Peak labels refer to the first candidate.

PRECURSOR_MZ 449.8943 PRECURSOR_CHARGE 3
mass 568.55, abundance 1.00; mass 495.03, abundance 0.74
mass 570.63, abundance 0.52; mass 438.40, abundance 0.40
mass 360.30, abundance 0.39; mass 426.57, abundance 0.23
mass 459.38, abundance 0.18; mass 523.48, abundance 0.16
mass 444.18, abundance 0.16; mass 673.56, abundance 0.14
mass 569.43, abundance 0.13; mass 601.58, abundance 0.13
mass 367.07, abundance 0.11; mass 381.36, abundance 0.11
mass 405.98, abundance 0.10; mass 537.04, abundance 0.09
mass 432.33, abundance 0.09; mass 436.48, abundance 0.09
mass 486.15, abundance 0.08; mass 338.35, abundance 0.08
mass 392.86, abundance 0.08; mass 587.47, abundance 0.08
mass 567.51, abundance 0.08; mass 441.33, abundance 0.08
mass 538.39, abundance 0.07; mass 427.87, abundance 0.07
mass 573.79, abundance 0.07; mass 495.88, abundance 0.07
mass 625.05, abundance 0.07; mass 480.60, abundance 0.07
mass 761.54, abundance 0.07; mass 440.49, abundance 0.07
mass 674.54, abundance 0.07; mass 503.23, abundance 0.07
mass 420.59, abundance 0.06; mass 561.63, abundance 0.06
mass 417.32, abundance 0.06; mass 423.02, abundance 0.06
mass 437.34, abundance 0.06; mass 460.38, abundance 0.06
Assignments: 503.23 is y4, 673.56 is y6, 405.98 is y7 2+, 570.63 is y10 2+, 426.57 is y11 3+, 538.39 is b5, 338.35 is b6 2+, 367.07 is b7 2+, 537.04 is b10 2+, 601.58 is b11 2+, 444.18 is parent-H2O 3+, 674.54 is y6 M+1
Best candidate: AHDVDHGINLEK (very high, 99%)
Share of listed intensity explained: 28% | Bond coverage: 8 of 11 | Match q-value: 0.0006 | Protein match: RCK N-terminal domain-containing protein (SELMODRAFT_127003, D8SX49) | Location: 520-531 | Protein's organism: Selaginella moellendorffii

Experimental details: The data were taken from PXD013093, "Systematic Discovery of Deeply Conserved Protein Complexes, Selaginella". Organism of origin: Selaginella moellendorffii. Sample conditions: run type: fraction series; material: green tissue; extract: native protein extract, size exclusion chromatography; fraction: SEC fraction 04. enzyme=trypsin. Spectra were acquired on Orbitrap Fusion Lumos. Fragment tolerance: 0.5 m/z.